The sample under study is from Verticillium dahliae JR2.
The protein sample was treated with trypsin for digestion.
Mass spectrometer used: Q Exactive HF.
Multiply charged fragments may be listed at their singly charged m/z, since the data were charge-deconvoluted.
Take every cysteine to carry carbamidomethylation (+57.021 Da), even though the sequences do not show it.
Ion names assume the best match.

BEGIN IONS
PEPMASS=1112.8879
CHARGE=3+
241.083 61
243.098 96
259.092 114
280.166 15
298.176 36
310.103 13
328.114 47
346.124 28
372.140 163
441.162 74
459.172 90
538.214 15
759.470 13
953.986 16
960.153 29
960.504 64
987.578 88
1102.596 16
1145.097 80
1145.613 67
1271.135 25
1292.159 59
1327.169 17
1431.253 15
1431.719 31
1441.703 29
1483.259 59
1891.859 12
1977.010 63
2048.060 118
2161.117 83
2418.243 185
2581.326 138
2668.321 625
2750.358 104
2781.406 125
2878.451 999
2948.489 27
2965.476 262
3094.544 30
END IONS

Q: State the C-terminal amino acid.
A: The residue is lysine (K).

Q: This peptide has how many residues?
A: Residue count: 28.

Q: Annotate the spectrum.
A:
ion	m/z
y6	759.47
y8 +VE	987.58
y9 +D	1102.60
y16	1977.01
y17 +A	2048.06
y18 +L	2161.12
y19++ +Q	1145.10
y20 +E	2418.24
y21 +Y	2581.33
y22 +S	2668.32
y23 +I	2781.41
y24 +P	2878.45
y25 +S	2965.48
y25++	1483.26
y26 +E	3094.54
b2 +[Acetyl]-AE	243.10
b3 +E	372.14
b4 +S	459.17
y24-NH3++	1431.25
y25-NH3	2948.49
b4-H2O	441.16
b5-H2O	538.21
internal-EE-H2O	241.08
internal-EE	259.09
internal-SPI-H2O	280.17
internal-SPI	298.18
internal-EES-H2O	328.11
internal-EES	346.12

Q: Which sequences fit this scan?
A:
#1 [Acetyl]-AEESPISYEQLAAIEREFEDVETEIIRK, 0.99

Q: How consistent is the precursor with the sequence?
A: Theory gives m/z 1112.8876; the error is then +0.3 ppm.

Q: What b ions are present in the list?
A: b2, b3 and b4.

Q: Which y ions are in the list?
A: y6, y8, y9, y16, y17, y18, y19, y20, y21, y22, y23, y24, y25 and y26.